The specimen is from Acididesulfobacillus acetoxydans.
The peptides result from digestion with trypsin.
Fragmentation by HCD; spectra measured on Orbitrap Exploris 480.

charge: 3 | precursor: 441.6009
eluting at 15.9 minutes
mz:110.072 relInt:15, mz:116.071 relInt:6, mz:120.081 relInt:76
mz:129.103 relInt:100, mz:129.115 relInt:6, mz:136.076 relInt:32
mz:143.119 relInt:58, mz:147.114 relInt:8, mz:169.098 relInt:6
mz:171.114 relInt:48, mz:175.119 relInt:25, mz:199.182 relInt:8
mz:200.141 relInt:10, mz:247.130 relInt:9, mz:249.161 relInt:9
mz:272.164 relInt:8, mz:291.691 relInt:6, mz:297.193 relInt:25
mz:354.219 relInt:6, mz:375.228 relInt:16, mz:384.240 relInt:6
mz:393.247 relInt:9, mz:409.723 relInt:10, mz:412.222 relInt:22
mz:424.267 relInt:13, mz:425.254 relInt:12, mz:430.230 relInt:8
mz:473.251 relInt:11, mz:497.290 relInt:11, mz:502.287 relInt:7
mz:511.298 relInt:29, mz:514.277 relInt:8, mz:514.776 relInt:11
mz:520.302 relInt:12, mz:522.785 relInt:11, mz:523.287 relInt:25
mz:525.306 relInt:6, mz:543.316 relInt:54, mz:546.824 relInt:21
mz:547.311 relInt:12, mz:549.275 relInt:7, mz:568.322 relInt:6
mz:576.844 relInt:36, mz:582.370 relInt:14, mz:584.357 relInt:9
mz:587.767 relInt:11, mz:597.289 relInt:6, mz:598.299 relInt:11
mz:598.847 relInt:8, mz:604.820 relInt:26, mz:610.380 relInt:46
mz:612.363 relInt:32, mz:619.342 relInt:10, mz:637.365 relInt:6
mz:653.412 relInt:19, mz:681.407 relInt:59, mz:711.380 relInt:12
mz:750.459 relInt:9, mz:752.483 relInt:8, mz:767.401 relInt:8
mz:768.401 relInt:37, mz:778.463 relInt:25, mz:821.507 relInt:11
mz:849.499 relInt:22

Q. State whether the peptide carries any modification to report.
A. None to report.

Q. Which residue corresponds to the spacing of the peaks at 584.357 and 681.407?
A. A gap of 97.050 fits proline (P), residue mass 97.053.

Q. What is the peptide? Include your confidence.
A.
* VALSRGPVPAKDL (prob. 0.99)

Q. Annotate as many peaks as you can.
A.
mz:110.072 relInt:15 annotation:?, mz:116.071 relInt:6 annotation:?, mz:120.081 relInt:76 annotation:?
mz:129.103 relInt:100 annotation:?, mz:129.115 relInt:6 annotation:Imm-R, mz:136.076 relInt:32 annotation:?
mz:143.119 relInt:58 annotation:a2+, mz:147.114 relInt:8 annotation:?, mz:169.098 relInt:6 annotation:?
mz:171.114 relInt:48 annotation:b2+, mz:175.119 relInt:25 annotation:?, mz:199.182 relInt:8 annotation:?
mz:200.141 relInt:10 annotation:?, mz:247.130 relInt:9 annotation:y2+, mz:249.161 relInt:9 annotation:?
mz:272.164 relInt:8 annotation:y5++, mz:291.691 relInt:6 annotation:?, mz:297.193 relInt:25 annotation:int PAK
mz:354.219 relInt:6 annotation:?, mz:375.228 relInt:16 annotation:y3+, mz:384.240 relInt:6 annotation:?
mz:393.247 relInt:9 annotation:?, mz:409.723 relInt:10 annotation:?, mz:412.222 relInt:22 annotation:int PAKD
mz:424.267 relInt:13 annotation:?, mz:425.254 relInt:12 annotation:?, mz:430.230 relInt:8 annotation:?
mz:473.251 relInt:11 annotation:?, mz:497.290 relInt:11 annotation:?, mz:502.287 relInt:7 annotation:?
mz:511.298 relInt:29 annotation:y10-H2O++, mz:514.277 relInt:8 annotation:?, mz:514.776 relInt:11 annotation:?
mz:520.302 relInt:12 annotation:y10++, mz:522.785 relInt:11 annotation:?, mz:523.287 relInt:25 annotation:?
mz:525.306 relInt:6 annotation:y5-H2O+, mz:543.316 relInt:54 annotation:y5+, mz:546.824 relInt:21 annotation:?
mz:547.311 relInt:12 annotation:?, mz:549.275 relInt:7 annotation:?, mz:568.322 relInt:6 annotation:?
mz:576.844 relInt:36 annotation:y11++, mz:582.370 relInt:14 annotation:?, mz:584.357 relInt:9 annotation:b6+
mz:587.767 relInt:11 annotation:?, mz:597.289 relInt:6 annotation:?, mz:598.299 relInt:11 annotation:?
mz:598.847 relInt:8 annotation:?, mz:604.820 relInt:26 annotation:?, mz:610.380 relInt:46 annotation:?
mz:612.363 relInt:32 annotation:y12++, mz:619.342 relInt:10 annotation:?, mz:637.365 relInt:6 annotation:?
mz:653.412 relInt:19 annotation:a7+, mz:681.407 relInt:59 annotation:b7+, mz:711.380 relInt:12 annotation:?
mz:750.459 relInt:9 annotation:?, mz:752.483 relInt:8 annotation:?, mz:767.401 relInt:8 annotation:?
mz:768.401 relInt:37 annotation:?, mz:778.463 relInt:25 annotation:?, mz:821.507 relInt:11 annotation:?
mz:849.499 relInt:22 annotation:?

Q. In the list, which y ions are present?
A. y2, y3, y5, y10, y11 and y12.